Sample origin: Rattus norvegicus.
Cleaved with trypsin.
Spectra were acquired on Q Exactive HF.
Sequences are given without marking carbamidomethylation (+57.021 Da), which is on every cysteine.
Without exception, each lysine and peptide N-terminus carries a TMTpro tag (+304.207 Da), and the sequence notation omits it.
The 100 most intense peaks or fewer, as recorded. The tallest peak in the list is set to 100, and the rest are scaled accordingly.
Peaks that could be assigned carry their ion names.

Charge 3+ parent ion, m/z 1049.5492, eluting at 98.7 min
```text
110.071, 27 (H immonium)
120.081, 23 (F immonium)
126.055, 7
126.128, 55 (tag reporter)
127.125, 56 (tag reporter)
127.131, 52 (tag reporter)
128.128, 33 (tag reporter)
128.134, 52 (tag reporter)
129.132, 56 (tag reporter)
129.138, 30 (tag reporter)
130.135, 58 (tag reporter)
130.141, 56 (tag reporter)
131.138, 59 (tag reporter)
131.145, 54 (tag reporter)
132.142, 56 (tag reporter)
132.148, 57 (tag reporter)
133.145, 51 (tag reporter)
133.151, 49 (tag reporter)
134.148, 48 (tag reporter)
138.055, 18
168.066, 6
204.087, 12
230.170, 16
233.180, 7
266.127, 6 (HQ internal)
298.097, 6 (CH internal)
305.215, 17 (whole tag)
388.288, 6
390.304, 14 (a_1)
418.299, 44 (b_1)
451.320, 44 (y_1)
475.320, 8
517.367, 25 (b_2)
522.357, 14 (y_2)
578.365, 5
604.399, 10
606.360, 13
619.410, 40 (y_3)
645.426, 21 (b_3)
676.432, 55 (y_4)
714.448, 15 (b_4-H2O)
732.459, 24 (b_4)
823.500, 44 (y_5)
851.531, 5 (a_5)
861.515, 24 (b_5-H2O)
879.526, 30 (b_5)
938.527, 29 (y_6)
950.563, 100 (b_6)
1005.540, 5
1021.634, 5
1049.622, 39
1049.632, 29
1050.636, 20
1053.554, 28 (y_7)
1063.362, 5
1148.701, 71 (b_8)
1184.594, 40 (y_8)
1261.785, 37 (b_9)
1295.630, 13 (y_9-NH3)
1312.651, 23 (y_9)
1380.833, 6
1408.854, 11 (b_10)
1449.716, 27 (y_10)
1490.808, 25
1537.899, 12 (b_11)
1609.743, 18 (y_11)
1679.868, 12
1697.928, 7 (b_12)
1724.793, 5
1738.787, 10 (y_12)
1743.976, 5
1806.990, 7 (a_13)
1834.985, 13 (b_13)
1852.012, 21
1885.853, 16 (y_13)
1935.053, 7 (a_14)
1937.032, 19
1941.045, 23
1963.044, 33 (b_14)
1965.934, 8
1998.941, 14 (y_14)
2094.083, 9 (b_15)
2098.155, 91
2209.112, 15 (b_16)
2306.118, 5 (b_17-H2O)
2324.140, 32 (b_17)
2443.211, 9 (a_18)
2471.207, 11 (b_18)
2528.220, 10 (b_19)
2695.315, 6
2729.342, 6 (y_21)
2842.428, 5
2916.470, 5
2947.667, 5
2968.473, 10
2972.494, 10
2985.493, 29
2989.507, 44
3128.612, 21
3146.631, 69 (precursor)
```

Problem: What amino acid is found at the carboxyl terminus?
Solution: Residue: lysine (K).

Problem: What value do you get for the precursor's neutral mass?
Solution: 3145.626 Da, i.e. (m/z − 1.00728) × 3.

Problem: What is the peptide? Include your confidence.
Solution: {"LVQSFAVVLFECHQMDDFGPAK": "almost certain, 99%"}

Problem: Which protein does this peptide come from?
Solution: SBF1/SBF2 domain-containing protein (6430548M08Rikl, A6IZL7), residues 158 to 179.

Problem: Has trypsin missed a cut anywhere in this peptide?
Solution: Zero.

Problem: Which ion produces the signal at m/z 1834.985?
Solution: m/z 1834.985 is b_13: the first 13 residues (LVQSFAVVLFECH), charge 1+.

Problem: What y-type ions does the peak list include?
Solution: y1, y2, y3, y4, y5, y6, y7, y8, y9, y10, y11, y12, y13, y14 and y21.